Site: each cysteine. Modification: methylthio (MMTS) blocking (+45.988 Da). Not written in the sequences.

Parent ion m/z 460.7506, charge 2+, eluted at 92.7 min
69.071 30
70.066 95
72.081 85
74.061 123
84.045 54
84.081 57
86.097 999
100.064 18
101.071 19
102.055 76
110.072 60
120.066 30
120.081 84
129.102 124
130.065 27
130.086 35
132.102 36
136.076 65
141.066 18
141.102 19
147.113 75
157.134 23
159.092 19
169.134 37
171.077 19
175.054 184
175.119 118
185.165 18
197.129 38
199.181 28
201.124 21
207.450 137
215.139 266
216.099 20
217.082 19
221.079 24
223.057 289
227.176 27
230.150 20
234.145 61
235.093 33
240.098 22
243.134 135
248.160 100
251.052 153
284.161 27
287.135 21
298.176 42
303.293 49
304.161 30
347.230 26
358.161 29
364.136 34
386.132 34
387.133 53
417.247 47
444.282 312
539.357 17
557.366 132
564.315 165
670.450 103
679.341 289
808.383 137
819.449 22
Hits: {"TCILPVTK": "high"}
Elemental formula: C40H73N9O11S2
Precursor mass error: -0.5 ppm
Matched intensity: 54%
Backbone bonds with an ion: 7 of 7
From protein: CWF19-like protein 2 (Cwf19l2, Q8BG79)
Residues: 210-217
Stretches of unproven order: none
Annotated peaks:
69.071 30 unassigned
70.066 95 immonium P
72.081 85 immonium V
74.061 123 a1
84.045 54 unassigned
84.081 57 immonium K-NH3
86.097 999 immonium L/I
100.064 18 unassigned
101.071 19 unassigned
102.055 76 unassigned
110.072 60 unassigned
120.066 30 unassigned
120.081 84 unassigned
129.102 124 y1-H2O
130.065 27 unassigned
130.086 35 y1-NH3
132.102 36 unassigned
136.076 65 unassigned
141.066 18 unassigned
141.102 19 unassigned
147.113 75 y1
157.134 23 unassigned
159.092 19 unassigned
169.134 37 internal PV-CO
171.077 19 unassigned
175.054 184 unassigned
175.119 118 unassigned
185.165 18 unassigned
197.129 38 internal PV
199.181 28 internal IL-CO
201.124 21 internal VT
207.450 137 unassigned
215.139 266 unassigned
216.099 20 unassigned
217.082 19 unassigned
221.079 24 unassigned
223.057 289 a2
227.176 27 internal IL
230.150 20 y2-H2O
234.145 61 unassigned
235.093 33 unassigned
240.098 22 unassigned
243.134 135 unassigned
248.160 100 y2
251.052 153 b2
284.161 27 unassigned
287.135 21 unassigned
298.176 42 internal PVT
303.293 49 unassigned
304.161 30 unassigned
347.230 26 y3
358.161 29 unassigned
364.136 34 b3
386.132 34 unassigned
387.133 53 unassigned
417.247 47 unassigned
444.282 312 y4
539.357 17 y5-H2O
557.366 132 y5
564.315 165 unassigned
670.450 103 y6
679.341 289 unassigned
808.383 137 unassigned
819.449 22 y7
Apparently also in the isolation window: IEDFLER, charge 2, m/z 461.24; its peaks: 175.119 is y1; 243.134 is b2; 304.161 is y2; 358.161 is b3; 417.247 is y3; 564.315 is y4; 679.341 is y5; 808.383 is y6

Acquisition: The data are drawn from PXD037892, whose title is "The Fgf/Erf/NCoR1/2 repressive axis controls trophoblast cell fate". Origin (species): Mus musculus. Conditions of this sample: strain: TSGFP trophoblast stem cell line; material: trophoblast stem cells; genotype: Tbl1x-3xFlag overexpression; treatment: PD0325901; dose: 3 µM; extract: anti-FLAG co-immunoprecipitation of nuclear extract, on-bead digest; method: Q Exactive HF. The digest was prepared with trypsin. Which fragmentation method? HCD.